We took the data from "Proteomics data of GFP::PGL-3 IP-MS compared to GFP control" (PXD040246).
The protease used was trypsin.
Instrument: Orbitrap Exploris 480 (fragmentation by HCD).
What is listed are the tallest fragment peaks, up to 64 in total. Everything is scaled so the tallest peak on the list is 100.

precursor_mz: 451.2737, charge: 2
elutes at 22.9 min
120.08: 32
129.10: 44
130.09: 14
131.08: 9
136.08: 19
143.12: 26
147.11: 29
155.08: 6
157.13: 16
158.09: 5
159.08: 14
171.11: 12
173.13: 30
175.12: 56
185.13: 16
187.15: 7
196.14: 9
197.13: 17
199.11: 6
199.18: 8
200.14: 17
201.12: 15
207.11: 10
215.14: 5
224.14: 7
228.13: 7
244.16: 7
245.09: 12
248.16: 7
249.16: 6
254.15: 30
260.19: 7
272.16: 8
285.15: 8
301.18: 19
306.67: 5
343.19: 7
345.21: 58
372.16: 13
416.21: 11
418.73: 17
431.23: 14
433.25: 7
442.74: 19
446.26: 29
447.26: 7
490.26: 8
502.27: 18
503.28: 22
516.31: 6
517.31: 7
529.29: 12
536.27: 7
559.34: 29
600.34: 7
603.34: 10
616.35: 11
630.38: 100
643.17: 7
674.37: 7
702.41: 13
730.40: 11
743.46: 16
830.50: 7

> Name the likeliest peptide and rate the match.
ASIAITPTK (fairly high, 90%)

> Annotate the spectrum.
129.10 [y1-H2O], 130.09 [y1-NH3], 131.08 [a2], 147.11 [y1], 159.08 [b2], 244.16 [a3], 248.16 [y2], 254.15 [b3-H2O], 272.16 [b3], 343.19 [b4], 345.21 [y3], 446.26 [y4], 559.34 [y5], 630.38 [y6], 743.46 [y7], 830.50 [y8]

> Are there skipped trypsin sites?
It has none.

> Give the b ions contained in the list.
b2, b3 and b4.

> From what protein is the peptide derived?
Kinetochore protein ndc-80 (ndc-80, Q17635), residues 17 to 25.

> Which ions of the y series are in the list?
y1, y2, y3, y4, y5, y6, y7 and y8.